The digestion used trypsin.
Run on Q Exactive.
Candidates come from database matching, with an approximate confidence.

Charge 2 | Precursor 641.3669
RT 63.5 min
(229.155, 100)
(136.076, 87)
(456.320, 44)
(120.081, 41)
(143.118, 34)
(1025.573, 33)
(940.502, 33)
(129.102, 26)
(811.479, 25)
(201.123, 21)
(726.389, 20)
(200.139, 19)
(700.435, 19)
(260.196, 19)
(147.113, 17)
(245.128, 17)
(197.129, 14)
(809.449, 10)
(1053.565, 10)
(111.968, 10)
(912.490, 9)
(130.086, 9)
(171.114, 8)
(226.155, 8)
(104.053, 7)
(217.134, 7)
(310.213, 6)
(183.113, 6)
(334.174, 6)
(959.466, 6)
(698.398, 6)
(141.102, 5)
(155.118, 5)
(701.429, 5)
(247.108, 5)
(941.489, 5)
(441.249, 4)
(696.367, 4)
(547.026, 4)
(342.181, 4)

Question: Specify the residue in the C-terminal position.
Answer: Residue: lysine (K).

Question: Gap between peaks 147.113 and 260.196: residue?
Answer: With a residue mass of 113.084, leucine or isoleucine (L/I) matches the gap of 113.083.

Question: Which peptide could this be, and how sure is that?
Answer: {"AVYTFPFPVLK": 0.99}

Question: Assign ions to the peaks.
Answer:
  120.081 imm F
  129.102 y1-18
  130.086 y1-17
  136.076 imm Y
  143.118 a2
  147.113 y1
  171.114 b2
  260.196 y2
  310.213 PVL internal
  334.174 b3
  342.181 PFP internal
  441.249 PFPV internal
  456.320 y4
  700.435 y6